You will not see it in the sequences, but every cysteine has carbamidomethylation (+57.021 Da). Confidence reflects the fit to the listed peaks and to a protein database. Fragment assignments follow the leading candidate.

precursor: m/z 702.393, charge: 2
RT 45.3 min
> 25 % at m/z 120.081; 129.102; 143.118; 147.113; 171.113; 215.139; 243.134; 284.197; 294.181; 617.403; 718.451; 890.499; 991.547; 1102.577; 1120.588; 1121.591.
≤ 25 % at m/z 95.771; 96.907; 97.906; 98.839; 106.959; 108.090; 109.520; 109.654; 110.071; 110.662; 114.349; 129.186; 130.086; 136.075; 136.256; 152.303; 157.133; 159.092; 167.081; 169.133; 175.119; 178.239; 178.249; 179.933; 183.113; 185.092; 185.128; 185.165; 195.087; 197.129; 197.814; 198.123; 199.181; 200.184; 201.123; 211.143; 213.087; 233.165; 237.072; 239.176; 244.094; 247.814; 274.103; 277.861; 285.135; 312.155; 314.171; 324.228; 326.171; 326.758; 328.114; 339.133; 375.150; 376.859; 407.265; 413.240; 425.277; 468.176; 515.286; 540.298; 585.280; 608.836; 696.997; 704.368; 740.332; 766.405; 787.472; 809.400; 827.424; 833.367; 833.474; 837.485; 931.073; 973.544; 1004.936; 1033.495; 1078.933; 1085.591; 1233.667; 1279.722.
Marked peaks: 120.081 -> F immonium, 129.102 -> y1-H2O, 130.086 -> y1-NH3, 143.118 -> a2, 147.113 -> y1, 157.133 -> internal AI-CO, 171.113 -> b2, 185.128 -> internal AI, 211.143 -> internal PL, 215.139 -> internal IE-CO, 243.134 -> internal IE, 274.103 -> internal TGN[+0.9840], 284.197 -> b3, 294.181 -> y2, 314.171 -> internal AIE, 324.228 -> internal PLL, 375.150 -> internal TGN[+0.9840]T, 407.265 -> y3, 413.240 -> b4, 425.277 -> internal TPLL, 617.403 -> y5, 718.451 -> y6, 833.474 -> y7, 890.499 -> y8, 973.544 -> y9-H2O, 991.547 -> y9, 1102.577 -> y10-H2O, 1120.588 -> y10, 1121.591 -> y10 13C, 1233.667 -> y11
Leading candidate: VAIETGN[+0.9840]TPLLFK
Confidence in the match: very strong
Explained intensity: 64%
Bonds covered: 10 of 12
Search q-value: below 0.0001
Precursor neutral mass: 1402.771 Da
Residues whose order the peaks leave open: V1-A2, P9-L10

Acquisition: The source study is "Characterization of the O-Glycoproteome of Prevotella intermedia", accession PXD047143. The sample material stems from Prevotella intermedia ATCC 25611 = DSM 20706. Experimental condition: strain: ATCC 25611. Enzyme: trypsin. The mass spectrometer used was Orbitrap Fusion Lumos, with HCD as the fragmentation method.